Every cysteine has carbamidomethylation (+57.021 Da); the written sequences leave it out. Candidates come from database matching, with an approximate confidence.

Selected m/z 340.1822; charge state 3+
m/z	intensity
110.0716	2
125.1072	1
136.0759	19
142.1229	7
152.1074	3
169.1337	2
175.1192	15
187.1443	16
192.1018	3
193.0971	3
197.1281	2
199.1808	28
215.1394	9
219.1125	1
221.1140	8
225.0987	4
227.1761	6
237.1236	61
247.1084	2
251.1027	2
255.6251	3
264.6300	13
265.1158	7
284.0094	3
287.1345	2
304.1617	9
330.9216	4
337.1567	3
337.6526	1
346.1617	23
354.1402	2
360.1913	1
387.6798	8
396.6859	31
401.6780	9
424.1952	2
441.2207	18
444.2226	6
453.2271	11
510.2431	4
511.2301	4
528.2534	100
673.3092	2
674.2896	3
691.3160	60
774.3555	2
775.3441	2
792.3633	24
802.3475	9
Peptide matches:
1) ILTYSHER (confidence 99%)
Elemental formula: C45H71N13O14 | Theoretical neutral mass: 1017.5243 Da | Precursor mass error: +0.4 ppm | Intensity explained: 79% | Bonds covered: 7 of 7 | Protein's organism: Homo sapiens | Precursor neutral mass: 1017.525 Da
Marked peaks: 110.0716 (imm. H), 136.0759 (imm. Y), 175.1192 (y1), 187.1443 (int LT-CO), 197.1281 (int LT-H2O), 199.1808 (a2), 215.1394 (int LT), 221.1140 (y3++), 225.0987 (int SH), 227.1761 (b2), 251.1027 (int YS), 255.6251 (y4-H2O++), 264.6300 (y4++), 287.1345 (y2-NH3), 304.1617 (y2), 337.1567 (y5-H2O++), 346.1617 (y5++), 354.1402 (int SHE), 387.6798 (y6-H2O++), 396.6859 (y6++), 424.1952 (y3-NH3), 441.2207 (y3), 444.2226 (y7-H2O++), 453.2271 (y7++), 510.2431 (y4-H2O), 511.2301 (y4-NH3), 528.2534 (y4), 673.3092 (y5-H2O), 674.2896 (y5-NH3), 691.3160 (y5), 774.3555 (y6-H2O), 775.3441 (y6-NH3), 792.3633 (y6)

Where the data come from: Organism: Homo sapiens. Fragmentation was carried out by HCD.